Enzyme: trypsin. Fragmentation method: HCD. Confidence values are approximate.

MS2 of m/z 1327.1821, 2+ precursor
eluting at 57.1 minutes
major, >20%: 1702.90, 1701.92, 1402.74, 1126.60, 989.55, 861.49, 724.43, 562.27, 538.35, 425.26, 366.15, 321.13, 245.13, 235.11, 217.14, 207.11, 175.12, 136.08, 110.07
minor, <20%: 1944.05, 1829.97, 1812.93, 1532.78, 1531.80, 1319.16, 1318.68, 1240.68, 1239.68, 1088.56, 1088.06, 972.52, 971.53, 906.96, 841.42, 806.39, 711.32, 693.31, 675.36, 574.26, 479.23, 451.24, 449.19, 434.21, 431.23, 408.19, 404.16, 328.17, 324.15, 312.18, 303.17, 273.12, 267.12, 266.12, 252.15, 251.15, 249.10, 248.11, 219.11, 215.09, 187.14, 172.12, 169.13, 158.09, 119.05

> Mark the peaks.
- 175.12: y1 +R
- 312.18: y2 +H
- 425.26: y3 +L
- 538.35: y4 +I
- 724.43: y5 +W
- 861.49: y6 +H
- 989.55: y7 +Q
- 1126.60: y8 +H
- 1239.68: y9 +L
- 1402.74: y10 +Y
- 1531.80: y11 +E
- 1701.92: y13 +GL
- 1829.97: y14 +Q
- 1088.06: y17^2 +MTL
- 235.11: b2 +AY
- 366.15: b3 +M
- 479.23: b4 +L
- 711.32: b6 +MT
- 158.09: y1-NH3
- 972.52: y7-NH3
- 1812.93: y14-NH3
- 906.96: y14-NH3^2
- 693.31: b6-H2O
- 806.39: b7-H2O
- 207.11: a2
- 451.24: a4
- 1318.68: prec-NH3^2
- 217.14: internal-ML-CO
- 245.13: internal-ML
- 251.15: internal-LH
- 266.12: internal-HQ
- 324.15: internal-HW
- 408.19: internal-YML
- 110.07: imm(H)
- 136.08: imm(Y)
- 1240.68: y9 M+1

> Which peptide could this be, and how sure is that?
AYMLMTLQGLEYLHQHWILHR (0.99)

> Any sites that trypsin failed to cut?
It has none.